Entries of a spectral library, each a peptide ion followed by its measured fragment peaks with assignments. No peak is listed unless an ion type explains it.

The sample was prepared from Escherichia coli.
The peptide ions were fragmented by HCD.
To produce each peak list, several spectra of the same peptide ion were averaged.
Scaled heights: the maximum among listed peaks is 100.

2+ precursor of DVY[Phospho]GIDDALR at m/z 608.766
86.097 | 25 <imm(L/I)>
88.040 | 7 <a1>
136.076 | 11 <imm(Y)>
175.119 | 18 <y1>
187.107 | 100 <a2>
201.123 | 14 <ID-28 internal>
215.102 | 17 <b2>
216.042 | 24 <imm(Y(ph))>
229.118 | 8 <ID internal>
288.203 | 3 <y2>
359.240 | 19 <y3>
458.132 | 5 <b3>
474.266 | 16 <y4>
515.153 | 4 <b4>
589.293 | 22 <y5>
702.377 | 6 <y6>
759.399 | 33 <y7>
984.413 | 4 <y8-18>
1002.428 | 37 <y8>
Estimated confidence: very high, 99%

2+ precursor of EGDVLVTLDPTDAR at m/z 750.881
175.119 | 11 <y1>
201.123 | 13 <VT internal>
229.118 | 7 <LD internal>
246.156 | 41 <y2>
272.125 | 8 <GDV internal>
284.088 | 22 <b3-18>
302.098 | 33 <b3>
373.172 | 19 <a4>
383.156 | 18 <b4-18>
385.210 | 6 <GDVL internal>
401.167 | 20 <b4>
486.256 | 11 <a5>
496.240 | 11 <b5-18>
514.251 | 19 <b5>
559.284 | 100 <y5>
674.310 | 19 <y6>
787.395 | 17 <y7>
888.443 | 70 <y8>
987.511 | 52 <y9>
1100.595 | 28 <y10>
Estimated confidence: very high, 99%

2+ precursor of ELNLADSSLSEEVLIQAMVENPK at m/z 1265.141
215.139 | 21 <a2>
225.124 | 18 <b2-18>
243.134 | 19 <b2>
244.166 | 49 <y2>
339.167 | 75 <b3-18>
357.177 | 76 <b3>
358.212 | 36 <y3>
414.198 | 17 <NLAD internal>
452.255 | 31 <b4-18>
470.263 | 24 <b4>
487.253 | 34 <y4>
523.289 | 23 <b5-18>
541.300 | 20 <b5>
586.322 | 36 <y5>
717.362 | 38 <y6>
788.398 | 54 <y7>
899.432 | 31 <y8-17>
916.454 | 86 <y8>
1029.543 | 71 <y9>
1142.626 | 79 <y10>
1241.693 | 38 <y11>
1370.732 | 45 <y12>
1499.781 | 40 <y13>
1586.814 | 100 <y14>
1699.897 | 36 <y15>
1786.933 | 33 <y16>
1873.966 | 31 <y17>
1988.994 | 42 <y18>
2060.025 | 29 <y19>
Estimated confidence: very high, 99%